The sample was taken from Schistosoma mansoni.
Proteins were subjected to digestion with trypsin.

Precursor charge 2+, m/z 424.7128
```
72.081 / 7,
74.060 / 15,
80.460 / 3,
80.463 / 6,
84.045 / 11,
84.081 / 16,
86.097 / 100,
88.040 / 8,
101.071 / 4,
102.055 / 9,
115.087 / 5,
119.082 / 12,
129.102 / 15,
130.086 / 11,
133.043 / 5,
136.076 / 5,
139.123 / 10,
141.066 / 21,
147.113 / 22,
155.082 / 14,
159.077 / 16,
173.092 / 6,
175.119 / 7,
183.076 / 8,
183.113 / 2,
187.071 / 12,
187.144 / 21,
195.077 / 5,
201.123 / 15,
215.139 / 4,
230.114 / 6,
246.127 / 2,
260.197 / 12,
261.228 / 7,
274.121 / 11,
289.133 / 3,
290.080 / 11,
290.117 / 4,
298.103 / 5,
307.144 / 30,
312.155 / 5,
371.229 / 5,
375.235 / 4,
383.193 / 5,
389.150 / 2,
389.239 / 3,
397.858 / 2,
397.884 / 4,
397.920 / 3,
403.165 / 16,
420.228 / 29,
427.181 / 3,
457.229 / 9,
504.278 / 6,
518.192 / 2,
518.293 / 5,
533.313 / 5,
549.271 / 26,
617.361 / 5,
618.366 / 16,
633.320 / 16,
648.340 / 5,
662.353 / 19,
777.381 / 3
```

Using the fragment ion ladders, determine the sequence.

Precursor at m/z 424.7128 and 2+, hence neutral mass 847.411 Da.

Beginning at water plus a proton (19.018), read the y ions from the C-terminus:
y1 147.113: +128.095 = K
y2 260.197: +113.084 = L/I
y3 389.239: +129.042 = E
y4 549.271: +160.032 = C(+57.02)
y5 662.353: +113.082 = L/I
y6 777.381: +115.028 = D
Interval from the last y ion to the full peptide (MH+): 71.04 = A

Spectrum assigned to ADLC(+57.02)EIK (calc. 847.411 Da). Caveat: nothing in these steps tells L from I.

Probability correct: 98%
Ion assignments: 86.097 [imm L/I], 549.271 [y4], 147.113 [y1], 662.353 [y5], 403.165 [internal-LC(+57.02)E], 159.077 [a2], 84.081 [imm K-NH3], 129.102 [y1-H2O], 187.071 [b2], 260.197 [y2], 130.086 [y1-NH3], 84.045 [imm E-H2O], 102.055 [imm E], 88.040 [imm D], 133.043 [imm C(cam)], 371.229 [y3-H2O], 777.381 [y6], 389.239 [y3], 518.192 [internal-DLC(+57.02)E], 389.150 [internal-DLC(+57.02)]